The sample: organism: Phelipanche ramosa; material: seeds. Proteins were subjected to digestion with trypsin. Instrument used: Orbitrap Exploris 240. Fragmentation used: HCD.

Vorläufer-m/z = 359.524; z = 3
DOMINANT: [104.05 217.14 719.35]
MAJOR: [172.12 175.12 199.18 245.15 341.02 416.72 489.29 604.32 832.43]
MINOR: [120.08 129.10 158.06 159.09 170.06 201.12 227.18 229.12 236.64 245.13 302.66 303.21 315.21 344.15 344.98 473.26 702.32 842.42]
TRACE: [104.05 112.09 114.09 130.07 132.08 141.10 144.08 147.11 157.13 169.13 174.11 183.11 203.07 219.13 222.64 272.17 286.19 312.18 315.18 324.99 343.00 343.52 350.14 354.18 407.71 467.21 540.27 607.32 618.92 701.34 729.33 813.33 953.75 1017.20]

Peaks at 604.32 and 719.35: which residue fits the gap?
A difference of 115.03 is observed; it matches aspartate (D), residue mass 115.03.

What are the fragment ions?
719.35 y5+ | 217.14 a2+ | 104.05 imm. M | 416.72 y6++ | 604.32 y4+ | 245.15 y3++ | 175.12 y1+ | 832.43 y6+ | 199.18 internal IL-CO | 489.29 y3+ | 303.21 y2+ | 159.09 imm. W | 473.26 y7++ | 236.64 y3-NH3++ | 302.66 y4++ | 229.12 internal LD | 245.13 b2+ | 344.15 internal LDD | 201.12 internal LD-CO | 227.18 internal IL | 702.32 y5-NH3+ | 701.34 y5-H2O+ | 407.71 y6-H2O++ | 286.19 y2-NH3+ | 112.09 imm. R-NH3 | 315.18 internal WK

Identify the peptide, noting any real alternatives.
MILDDWKR
How sure: confident, 99%

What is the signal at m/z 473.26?
That's y7++ at m/z 473.26, in other words the last 7 residues (ILDDWKR), charge 2+.

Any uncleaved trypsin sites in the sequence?
After K7; 1 in total.